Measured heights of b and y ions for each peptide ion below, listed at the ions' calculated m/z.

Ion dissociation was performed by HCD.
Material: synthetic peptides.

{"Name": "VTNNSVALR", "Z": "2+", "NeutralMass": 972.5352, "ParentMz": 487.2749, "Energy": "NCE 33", "moz": [175.119, 201.123, 288.203, 315.166, 359.240, 387.217, 437.741, 458.309, 545.341, 659.383, 773.426, 799.431, 874.474], "y": [93, 63, 11, 2, 49, 2, 4, 40, 51, 55, 100, 1, 32], "ion": ["y1+", "b2+", "y2+", "b3+", "y3+", "y7++", "y8++", "y4+", "y5+", "y6+", "y7+", "b8+", "y8+"]}

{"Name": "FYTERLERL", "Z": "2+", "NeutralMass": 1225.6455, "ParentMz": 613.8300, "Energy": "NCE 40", "moz": [132.102, 288.203, 311.139, 343.719, 408.240, 412.187, 417.246, 458.764, 530.330, 540.296, 548.283, 697.330, 810.414, 815.473, 916.521, 939.457, 1079.584], "y": [16, 89, 100, 73, 20, 27, 78, 18, 67, 34, 90, 56, 21, 5, 13, 98, 5], "ion": ["y1+", "y2+", "b2+", "y5++", "y6++", "b3+", "y3+", "y7++", "y4+", "y8++", "b8++", "b5+", "b6+", "y6+", "y7+", "b7+", "y8+"]}

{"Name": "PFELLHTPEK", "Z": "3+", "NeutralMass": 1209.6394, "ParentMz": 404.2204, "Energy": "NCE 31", "moz": [147.113, 187.108, 245.128, 276.155, 306.161, 362.703, 369.203, 373.208, 374.171, 419.245, 419.727, 468.253, 474.256, 483.766, 487.255, 532.774, 557.301, 600.339, 611.315, 724.399, 737.398, 837.483, 966.525], "y": [90, 2, 36, 20, 26, 11, 35, 100, 55, 17, 21, 5, 66, 19, 57, 11, 43, 17, 37, 26, 6, 27, 10], "ion": ["y1+", "y3++", "b2+", "y2+", "y5++", "y6++", "b6++", "y3+", "b3+", "y7++", "b7++", "b8++", "y4+", "y8++", "b4+", "b9++", "y9++", "b5+", "y5+", "y6+", "b6+", "y7+", "y8+"]}

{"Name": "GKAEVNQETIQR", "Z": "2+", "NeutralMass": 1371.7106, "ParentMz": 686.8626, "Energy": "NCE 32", "moz": [175.119, 186.124, 257.161, 300.161, 303.178, 386.203, 416.262, 444.730, 485.272, 494.265, 517.309, 558.786, 594.304, 599.315, 646.352, 658.352, 727.373, 774.410, 856.416, 888.453, 957.464, 987.522, 1070.548, 1116.564, 1187.601, 1198.606], "y": [17, 52, 21, 6, 16, 23, 10, 1, 18, 1, 26, 1, 1, 5, 28, 11, 3, 28, 3, 100, 2, 61, 2, 49, 81, 2], "ion": ["y1+", "b2+", "b3+", "b6++", "y2+", "b4+", "y3+", "y7++", "b5+", "y8++", "y4+", "y9++", "y10++", "b6+", "y5+", "y11++", "b7+", "y6+", "b8+", "y7+", "b9+", "y8+", "b10+", "y9+", "y10+", "b11+"]}

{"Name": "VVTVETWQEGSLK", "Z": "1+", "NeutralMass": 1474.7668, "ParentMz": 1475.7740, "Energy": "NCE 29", "moz": [533.293, 629.350, 661.352, 847.431, 943.488, 948.479, 1077.521, 1277.637], "y": [75, 36, 83, 86, 26, 100, 39, 43], "ion": ["y5+", "b6+", "y6+", "y7+", "b8+", "y8+", "y9+", "y11+"]}

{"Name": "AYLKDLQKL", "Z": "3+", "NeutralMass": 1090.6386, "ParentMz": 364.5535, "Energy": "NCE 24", "moz": [132.102, 235.108, 251.173, 260.197, 372.734, 388.255, 429.276, 501.340, 510.808, 616.366, 744.461, 857.545], "y": [12, 11, 1, 12, 24, 4, 100, 6, 53, 33, 26, 2], "ion": ["y1+", "b2+", "y4++", "y2+", "y6++", "y3+", "y7++", "y4+", "y8++", "y5+", "y6+", "y7+"]}

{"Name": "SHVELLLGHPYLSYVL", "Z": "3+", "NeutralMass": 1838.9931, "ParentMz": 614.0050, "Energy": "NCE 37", "moz": [132.102, 225.098, 231.170, 324.167, 453.209, 493.775, 542.301, 566.293, 623.833, 679.377, 680.375, 723.891, 792.461, 849.483, 986.542], "y": [50, 100, 11, 38, 22, 20, 8, 21, 15, 20, 16, 3, 11, 15, 17], "ion": ["y1+", "b2+", "y2+", "b3+", "b4+", "b9++", "b10++", "b5+", "b11++", "b6+", "b12++", "b13++", "b7+", "b8+", "b9+"]}

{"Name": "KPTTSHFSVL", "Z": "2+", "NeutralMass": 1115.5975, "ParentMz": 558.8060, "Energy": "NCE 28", "moz": [132.102, 226.155, 231.170, 318.202, 326.674, 400.208, 428.250, 443.725, 465.271, 493.259, 494.759, 515.282, 602.330, 652.341, 689.362, 790.409, 799.410, 886.442, 891.457, 985.510, 988.510], "y": [8, 13, 16, 2, 28, 35, 2, 100, 1, 21, 6, 5, 4, 40, 3, 4, 12, 14, 9, 4, 29], "ion": ["y1+", "b2+", "y2+", "y3+", "b6++", "b7++", "b4+", "b8++", "y4+", "b9++", "y9++", "b5+", "y5+", "b6+", "y6+", "y7+", "b7+", "b8+", "y8+", "b9+", "y9+"]}

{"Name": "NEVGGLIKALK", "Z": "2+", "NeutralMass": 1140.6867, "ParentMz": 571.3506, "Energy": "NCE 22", "moz": [147.113, 244.093, 260.197, 331.234, 343.161, 400.183, 400.274, 441.756, 449.808, 457.204, 459.329, 498.298, 514.329, 683.372, 685.497, 742.519, 799.540, 882.504, 898.608, 995.588, 1027.651], "y": [18, 100, 5, 7, 58, 7, 2, 3, 60, 1, 7, 2, 15, 3, 3, 11, 82, 6, 52, 15, 1], "ion": ["y1+", "b2+", "y2+", "y3+", "b3+", "b4+", "y8++", "b9++", "y9++", "b5+", "y4+", "b10++", "y10++", "b7+", "y6+", "y7+", "y8+", "b9+", "y9+", "b10+", "y10+"]}

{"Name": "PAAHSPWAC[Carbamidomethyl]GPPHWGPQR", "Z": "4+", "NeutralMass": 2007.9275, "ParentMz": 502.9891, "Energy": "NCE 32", "moz": [169.097, 175.119, 189.100, 232.616, 281.143, 325.503, 374.182, 377.193, 390.699, 400.230, 409.701, 439.225, 457.252, 464.225, 487.751, 515.910, 516.262, 518.227, 518.235, 561.278, 590.607, 596.277, 614.286, 631.796, 637.966, 643.331, 683.809, 724.836, 747.357, 773.362, 780.390, 816.878, 818.394, 877.443, 974.495, 1031.517, 1191.548, 1262.585], "y": [6, 20, 15, 12, 12, 3, 29, 25, 16, 22, 22, 17, 86, 38, 82, 35, 65, 17, 17, 12, 5, 90, 5, 100, 12, 94, 4, 39, 3, 41, 32, 19, 11, 57, 22, 25, 4, 5], "ion": ["b2+", "y1+", "b4++", "b5++", "b6++", "y8+++", "b7++", "b4+", "y6++", "y3+", "b8++", "y7++", "y4+", "b5+", "y8++", "y13+++", "y9++", "b10++", "b14+++", "b6+", "y15+++", "y10++", "y16+++", "y11++", "y17+++", "y5+", "b13++", "y12++", "b7+", "y13++", "y6+", "y14++", "b8+", "y7+", "y8+", "y9+", "y10+", "y11+"]}

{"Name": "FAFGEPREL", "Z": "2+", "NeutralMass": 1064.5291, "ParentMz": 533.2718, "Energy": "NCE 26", "moz": [132.102, 219.113, 366.181, 423.203, 424.219, 459.738, 514.298, 552.245, 643.341, 700.362, 847.431, 918.468], "y": [4, 45, 5, 2, 29, 4, 54, 3, 10, 65, 100, 20], "ion": ["y1+", "b2+", "b3+", "b4+", "y7++", "y8++", "y4+", "b5+", "y5+", "y6+", "y7+", "y8+"]}